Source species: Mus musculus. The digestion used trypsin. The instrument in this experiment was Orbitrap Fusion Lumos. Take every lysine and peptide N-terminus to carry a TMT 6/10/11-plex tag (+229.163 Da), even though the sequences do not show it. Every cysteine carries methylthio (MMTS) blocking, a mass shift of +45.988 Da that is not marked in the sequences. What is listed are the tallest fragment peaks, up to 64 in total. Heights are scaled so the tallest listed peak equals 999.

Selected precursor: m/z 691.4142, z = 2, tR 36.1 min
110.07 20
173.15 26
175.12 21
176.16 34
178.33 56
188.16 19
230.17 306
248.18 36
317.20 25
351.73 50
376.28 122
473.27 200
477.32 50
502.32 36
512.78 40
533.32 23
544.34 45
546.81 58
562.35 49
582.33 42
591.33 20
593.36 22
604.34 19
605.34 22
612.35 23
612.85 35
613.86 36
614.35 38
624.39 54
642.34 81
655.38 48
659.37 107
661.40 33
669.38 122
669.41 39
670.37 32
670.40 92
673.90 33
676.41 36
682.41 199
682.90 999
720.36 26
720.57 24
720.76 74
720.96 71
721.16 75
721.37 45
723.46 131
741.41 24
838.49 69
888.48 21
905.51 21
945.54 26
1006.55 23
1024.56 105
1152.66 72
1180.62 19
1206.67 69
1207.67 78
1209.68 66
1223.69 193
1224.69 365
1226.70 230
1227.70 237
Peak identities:
376.28  y1+
477.32  y2+
624.39  y3+
723.46  y4+
838.49  y5+
533.32  y7++
317.20  b1+
544.34  b3+
659.37  b4+
905.51  b6+
1006.55  b7+
642.34  b4-NH3+
741.41  b5-NH3+
888.48  b6-NH3+
682.41  prec-H2O++
682.90  prec-NH3++
230.17  whole tag
Proposed peptides:
  SARDVFTK	0.99
Monoisotopic mass: 1380.8131 Da; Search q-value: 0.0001; From protein: Non-selective voltage-gated ion channel VDAC1 (Vdac1, Q60932); Neutral mass: 1380.814 Da